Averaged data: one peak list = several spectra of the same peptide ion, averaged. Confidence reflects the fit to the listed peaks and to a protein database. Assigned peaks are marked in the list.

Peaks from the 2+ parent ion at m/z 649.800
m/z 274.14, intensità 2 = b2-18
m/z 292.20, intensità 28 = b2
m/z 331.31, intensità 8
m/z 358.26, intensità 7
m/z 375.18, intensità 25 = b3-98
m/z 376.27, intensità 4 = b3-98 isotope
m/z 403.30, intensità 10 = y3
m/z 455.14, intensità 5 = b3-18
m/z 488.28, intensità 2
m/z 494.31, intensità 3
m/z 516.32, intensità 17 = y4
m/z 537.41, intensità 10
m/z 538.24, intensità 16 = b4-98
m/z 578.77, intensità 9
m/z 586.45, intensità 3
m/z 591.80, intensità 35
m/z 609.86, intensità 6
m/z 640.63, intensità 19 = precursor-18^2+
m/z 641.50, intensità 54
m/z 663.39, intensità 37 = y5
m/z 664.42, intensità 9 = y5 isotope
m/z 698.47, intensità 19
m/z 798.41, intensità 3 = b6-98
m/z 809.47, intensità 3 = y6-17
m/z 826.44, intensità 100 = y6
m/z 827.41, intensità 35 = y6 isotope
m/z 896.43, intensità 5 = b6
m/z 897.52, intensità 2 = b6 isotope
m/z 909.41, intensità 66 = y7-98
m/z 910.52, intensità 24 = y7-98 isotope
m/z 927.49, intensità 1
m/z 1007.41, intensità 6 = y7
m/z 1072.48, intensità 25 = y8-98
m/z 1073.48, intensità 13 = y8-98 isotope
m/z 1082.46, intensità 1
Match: KYT[Phospho]YFLNNR, almost certain
Monoisotopic mass: 1297.5856 Da; Source protein: Guanylate cyclase alpha (GCalpha, Q8IHY1); Order not fixed by the main ion series: K1-Y2, N7-R9

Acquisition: Organism: Plasmodium falciparum. Acquired with CID fragmentation. Fragments were measured at unit resolution, so match them within 0.5 m/z.